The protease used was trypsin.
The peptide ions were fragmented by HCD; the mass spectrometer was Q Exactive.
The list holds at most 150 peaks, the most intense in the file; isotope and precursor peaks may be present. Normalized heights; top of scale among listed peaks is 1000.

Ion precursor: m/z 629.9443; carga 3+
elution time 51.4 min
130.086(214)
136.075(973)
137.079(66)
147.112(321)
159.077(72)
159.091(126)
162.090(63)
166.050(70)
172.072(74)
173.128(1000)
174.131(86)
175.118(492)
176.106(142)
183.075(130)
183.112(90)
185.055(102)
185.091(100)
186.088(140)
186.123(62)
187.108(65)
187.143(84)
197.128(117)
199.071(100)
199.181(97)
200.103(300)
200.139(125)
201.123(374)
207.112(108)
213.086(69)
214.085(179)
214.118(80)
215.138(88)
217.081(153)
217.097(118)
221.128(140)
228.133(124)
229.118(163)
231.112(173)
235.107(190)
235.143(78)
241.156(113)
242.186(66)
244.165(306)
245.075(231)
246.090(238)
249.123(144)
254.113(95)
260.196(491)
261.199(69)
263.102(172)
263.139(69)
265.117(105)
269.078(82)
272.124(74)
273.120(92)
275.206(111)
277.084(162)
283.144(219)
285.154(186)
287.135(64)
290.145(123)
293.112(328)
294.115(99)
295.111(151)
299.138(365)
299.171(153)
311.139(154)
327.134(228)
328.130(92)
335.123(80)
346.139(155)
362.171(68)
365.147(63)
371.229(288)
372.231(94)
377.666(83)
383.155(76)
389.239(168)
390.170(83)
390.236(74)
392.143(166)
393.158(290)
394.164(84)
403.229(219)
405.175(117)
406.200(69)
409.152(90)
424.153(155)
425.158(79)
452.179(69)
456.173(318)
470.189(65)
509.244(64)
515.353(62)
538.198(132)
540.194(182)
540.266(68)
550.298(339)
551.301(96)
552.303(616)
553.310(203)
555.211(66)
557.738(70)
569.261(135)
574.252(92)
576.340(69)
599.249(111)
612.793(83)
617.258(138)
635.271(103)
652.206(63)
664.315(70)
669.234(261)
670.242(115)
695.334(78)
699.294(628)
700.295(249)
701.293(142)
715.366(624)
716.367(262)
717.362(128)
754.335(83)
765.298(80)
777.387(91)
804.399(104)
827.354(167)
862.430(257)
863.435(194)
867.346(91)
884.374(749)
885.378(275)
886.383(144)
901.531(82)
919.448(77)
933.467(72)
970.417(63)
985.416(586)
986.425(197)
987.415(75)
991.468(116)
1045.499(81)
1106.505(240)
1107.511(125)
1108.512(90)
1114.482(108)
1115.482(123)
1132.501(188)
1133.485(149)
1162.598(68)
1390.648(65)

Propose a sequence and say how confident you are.
MNFM[+15.9949]EIDEFYYELK 98%

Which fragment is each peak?
  147.112 y1 +K
  260.196 y2 +L
  389.239 y3 +E
  552.303 y4 +Y
  715.366 y5 +Y
  862.430 y6 +F
  991.468 y7 +E
  1106.505 y8 +D
  246.090 b2 +MN
  393.158 b3 +F
  540.194 b4 +M[+15.9949]
  669.234 b5 +E
  130.086 y1-NH3
  242.186 y2-H2O
  371.229 y3-H2O
  652.206 b5-NH3
  765.298 b6-NH3
  390.170 int(M[+15.9949]EI)
  392.143 int(DEF)
  409.152 int(NFM[+15.9949])
  424.153 int(FM[+15.9949]E)
  456.173 int(YYE)
  538.198 int(NFM[+15.9949]E)
  555.211 int(DEFY)
  569.261 int(YYEL)
  136.075 Imm-Y
  137.079 Imm-Y iso1
  261.199 y2 iso1
  372.231 y3-H2O iso1
  394.164 b3 iso1
  425.158 int(FM[+15.9949]E) iso1
  553.310 y4 iso1
  670.242 b5 iso1
  716.367 y5 iso1
  863.435 y6 iso1
  1107.511 y8 iso1
  1108.512 y8 iso2